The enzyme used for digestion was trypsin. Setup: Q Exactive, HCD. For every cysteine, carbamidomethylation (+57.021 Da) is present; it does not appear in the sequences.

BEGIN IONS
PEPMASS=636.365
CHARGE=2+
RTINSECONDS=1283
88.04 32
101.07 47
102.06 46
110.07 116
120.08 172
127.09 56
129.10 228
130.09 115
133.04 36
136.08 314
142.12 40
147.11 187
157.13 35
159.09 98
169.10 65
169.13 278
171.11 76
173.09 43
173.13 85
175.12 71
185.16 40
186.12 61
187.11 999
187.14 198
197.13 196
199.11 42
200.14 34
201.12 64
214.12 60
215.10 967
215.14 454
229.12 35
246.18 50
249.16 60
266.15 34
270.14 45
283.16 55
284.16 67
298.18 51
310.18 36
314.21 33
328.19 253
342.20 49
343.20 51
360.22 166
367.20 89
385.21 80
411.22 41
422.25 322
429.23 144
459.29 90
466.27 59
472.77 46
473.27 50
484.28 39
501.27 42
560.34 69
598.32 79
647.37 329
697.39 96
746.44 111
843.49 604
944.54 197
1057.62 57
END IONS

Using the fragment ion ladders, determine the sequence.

The precursor ion at m/z 636.365 carries charge 2+, so its neutral mass is 1270.715 Da.

The y-ion series, read from the C-terminus, with a start of 19.018 (water plus a proton):
y1 147.11: +128.09 = K
y2 246.18: +99.07 = V
y3 360.22: +114.04 = N
y4 459.29: +99.07 = V
y5 560.34: +101.05 = T
y6 647.37: +87.03 = S
y7 746.44: +99.07 = V
y8 843.49: +97.05 = P
y9 944.54: +101.05 = T
y10 1057.62: +113.08 = L/I
Step from the final y ion to the whole peptide (MH+): 214.10 = maybe D + V; order not shown

The b ions, taken from the N-terminus, build up from a proton (1.007):
b2 215.10: +214.09 = maybe D + V; order not shown
b3 328.19: +113.09 = L/I
b4 429.23: +101.04 = T

Partial sequence: <214.09>LTPVSTVNVK. I and L are not distinguished.

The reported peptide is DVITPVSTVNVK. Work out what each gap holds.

214.09: DV, 214.095 by calculation
Calculated mass 1270.713 Da; observed 1270.715 Da.

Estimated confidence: very strong, 99%
Fragment ions:
a1	88.04
y1-H2O	129.10
y1-NH3	130.09
y1	147.11
PV-CO internal	169.13
TP-CO internal	171.11
TV-CO internal	173.13
VN-CO internal	186.12
a2	187.11
IT-CO internal	187.14
PV internal	197.13
TP internal	199.11
TV internal	201.12
VN internal	214.12
b2	215.10
IT internal	215.14
y2	246.18
PVS-H2O internal	266.15
PVS internal	284.16
TPV internal	298.18
b3-H2O	310.18
VIT internal	314.21
b3	328.19
y3-NH3	343.20
y3	360.22
TPVS internal	385.21
b4-H2O	411.22
y8++	422.25
b4	429.23
y4	459.29
y9++	472.77
y9++ isotope	473.27
PVSTV internal	484.28
y5	560.34
PVSTVN internal	598.32
y6	647.37
y7	746.44
y8	843.49
y9	944.54
y10	1057.62